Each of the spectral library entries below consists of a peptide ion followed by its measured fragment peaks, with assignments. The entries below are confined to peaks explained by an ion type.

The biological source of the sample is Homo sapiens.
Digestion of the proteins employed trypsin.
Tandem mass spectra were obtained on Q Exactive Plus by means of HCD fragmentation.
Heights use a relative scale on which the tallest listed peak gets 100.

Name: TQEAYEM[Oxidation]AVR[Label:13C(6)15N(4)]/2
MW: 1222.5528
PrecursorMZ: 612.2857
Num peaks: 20
136.075 16 immonium Y
185.127 24 y1
202.119 9 a2
212.102 14 b2-H2O
213.087 10 b2-NH3
230.114 80 b2
355.233 9 y3
359.157 22 b3
438.270 11 y4-CH4SO
502.267 11 y4
552.754 9 y9-H2O^2+
567.312 13 y5-CH4SO
631.313 22 y5
730.376 33 y6-CH4SO
794.371 30 y6
801.413 42 y7-CH4SO
865.415 36 y7
930.458 100 y8-CH4SO
994.454 70 y8
1105.499 10 y9-NH3
Confidence: 99%

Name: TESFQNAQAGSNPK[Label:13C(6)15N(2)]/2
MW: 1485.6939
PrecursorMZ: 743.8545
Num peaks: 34
155.127 6 y1
203.103 75 a2
207.113 38 int. SF-CO
231.098 100 b2
234.169 11 y2-H2O
235.108 20 int. SF
243.109 9 int. QN
252.180 55 y2
276.134 14 int. FQ
300.119 44 b3-H2O
314.147 10 int. QNA
318.130 49 b3
349.194 9 y3-NH3
363.165 10 int. SFQ
366.224 16 y3
447.188 14 b4-H2O
453.255 9 y4
502.756 10 y10-H2O^2+
503.251 8 y10-NH3^2+
510.276 52 y5
581.314 63 y6
690.280 7 b6-NH3
691.364 8 y7-H2O
692.346 22 y7-NH3
709.372 45 y7
780.410 64 y8
877.429 13 y9-NH3
894.453 96 y9
1004.502 9 y10-H2O
1005.485 37 y10-NH3
1022.511 51 y10
1169.579 19 y11
1239.584 9 y12-NH3
1256.610 40 y12
Confidence: 99%

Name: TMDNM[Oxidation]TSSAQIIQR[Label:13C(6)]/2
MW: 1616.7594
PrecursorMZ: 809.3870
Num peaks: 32
181.139 34 y1
205.101 48 a2
230.078 7 int. DN
233.095 17 b2
262.085 9 int. NM[Oxidation]
292.172 5 y2-NH3
309.198 36 y2
330.112 4 b3-H2O
348.123 15 b3
377.113 10 int. DNM[Oxidation]
422.282 51 y3
445.141 5 b4-NH3
462.164 9 b4
478.160 5 int. DNM[Oxidation]T
535.366 27 y4
545.203 5 b5-CH4SO
591.194 4 b5-H2O
592.174 8 b5-NH3
609.203 8 b5
663.427 29 y5
734.462 36 y6
821.494 60 y7
908.526 92 y8
991.566 17 y9-H2O
1009.574 100 y9
1092.613 18 y10-CH4SO
1156.609 16 y10
1206.660 10 y11-CH4SO
1270.652 10 y11
1321.680 21 y12-CH4SO
1368.650 5 y12-NH3
1385.675 17 y12
Confidence: 99%

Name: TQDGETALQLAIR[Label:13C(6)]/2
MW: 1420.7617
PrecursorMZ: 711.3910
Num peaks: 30
181.139 16 y1
187.072 3 int. GE
202.118 6 a2
212.103 6 b2-H2O
213.087 3 b2-NH3
230.114 43 b2
242.150 4 int. LQ
244.093 8 int. QD
294.224 5 y2
302.099 3 int. DGE
327.131 4 b3-H2O
328.114 5 b3-NH3
345.141 12 b3
365.261 11 y3
385.134 4 b4-NH3
402.164 3 b4
478.346 12 y4
513.197 3 b5-H2O
514.181 3 b5-NH3
606.404 18 y5
651.860 6 y12-H2O^2+
719.487 24 y6
790.526 32 y7
891.573 51 y8
1020.619 12 y9
1077.639 43 y10
1174.664 8 y11-H2O
1175.646 5 y11-NH3
1192.664 100 y11
1303.706 6 y12-NH3
Confidence: 99%